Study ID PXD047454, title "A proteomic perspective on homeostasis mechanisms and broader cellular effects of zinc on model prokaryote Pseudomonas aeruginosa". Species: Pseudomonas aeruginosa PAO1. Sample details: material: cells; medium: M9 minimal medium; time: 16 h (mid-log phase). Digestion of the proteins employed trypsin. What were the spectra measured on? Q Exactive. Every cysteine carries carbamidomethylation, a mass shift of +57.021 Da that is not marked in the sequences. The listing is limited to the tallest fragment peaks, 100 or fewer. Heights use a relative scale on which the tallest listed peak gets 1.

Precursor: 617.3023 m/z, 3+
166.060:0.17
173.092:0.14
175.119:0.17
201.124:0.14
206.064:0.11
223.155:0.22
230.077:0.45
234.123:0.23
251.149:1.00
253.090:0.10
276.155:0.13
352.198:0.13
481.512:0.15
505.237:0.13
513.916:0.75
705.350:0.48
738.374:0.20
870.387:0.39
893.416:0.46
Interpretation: LHTAISDLEVENHDEK - probable, 90%
Mods: none | Monoisotopic mass: 1848.8854 Da | Error: -0.2 ppm | Protein match: Valine--tRNA ligase (valS, Q9HXH0) | Position in protein: 176-191 | Protein's organism: Pseudomonas aeruginosa | Stretches of unproven order: L1-H2, A4-D7, L8-E9, V10-D14, E15-K16
Assignments: 276.155 = y2, 870.387 = y7, 251.149 = b2, 352.198 = b3, 738.374 = b7, 223.155 = a2